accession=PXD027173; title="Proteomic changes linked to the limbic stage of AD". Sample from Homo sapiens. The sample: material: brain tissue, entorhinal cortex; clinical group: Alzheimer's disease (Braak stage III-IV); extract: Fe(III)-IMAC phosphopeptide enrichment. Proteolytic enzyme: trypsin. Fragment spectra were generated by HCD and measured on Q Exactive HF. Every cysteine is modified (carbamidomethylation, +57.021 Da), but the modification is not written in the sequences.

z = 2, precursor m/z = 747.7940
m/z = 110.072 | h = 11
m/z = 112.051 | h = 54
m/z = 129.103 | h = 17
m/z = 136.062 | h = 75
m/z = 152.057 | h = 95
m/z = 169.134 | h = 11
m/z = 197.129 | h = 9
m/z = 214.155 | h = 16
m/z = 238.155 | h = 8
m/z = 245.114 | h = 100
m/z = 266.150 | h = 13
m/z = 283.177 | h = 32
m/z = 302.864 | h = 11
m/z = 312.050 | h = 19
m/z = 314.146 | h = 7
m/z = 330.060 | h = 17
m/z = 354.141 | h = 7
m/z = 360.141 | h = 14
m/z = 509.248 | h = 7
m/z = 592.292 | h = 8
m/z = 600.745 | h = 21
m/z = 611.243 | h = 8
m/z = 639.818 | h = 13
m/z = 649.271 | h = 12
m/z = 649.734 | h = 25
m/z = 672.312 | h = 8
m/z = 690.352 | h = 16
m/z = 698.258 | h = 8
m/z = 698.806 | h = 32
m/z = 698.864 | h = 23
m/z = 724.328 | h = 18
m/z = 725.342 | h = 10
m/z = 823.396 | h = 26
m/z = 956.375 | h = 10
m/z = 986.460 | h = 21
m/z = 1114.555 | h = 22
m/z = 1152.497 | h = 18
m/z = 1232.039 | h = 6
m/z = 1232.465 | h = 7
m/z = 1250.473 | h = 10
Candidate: VPHFS(ph)DEDKDPE (favoured, 75%); else something else (outside chance, 25%)
Matched peaks:
| m/z | ion |
|---|---|
| 245.114 | y2 |
| 698.806 | parent-H3PO4++ |
| 649.734 | y10++ |
| 600.745 | y10-H3PO4++ |
| 1152.497 | b10-H3PO4 |
| 360.141 | y3 |
| 649.271 | y11-H3PO4++ |
| 169.134 | a2 |
| 110.072 | imm(H) |
| 1250.473 | b10 |
| 197.129 | b2 |
| 698.258 | y11++ |
| 1232.465 | b10-H2O |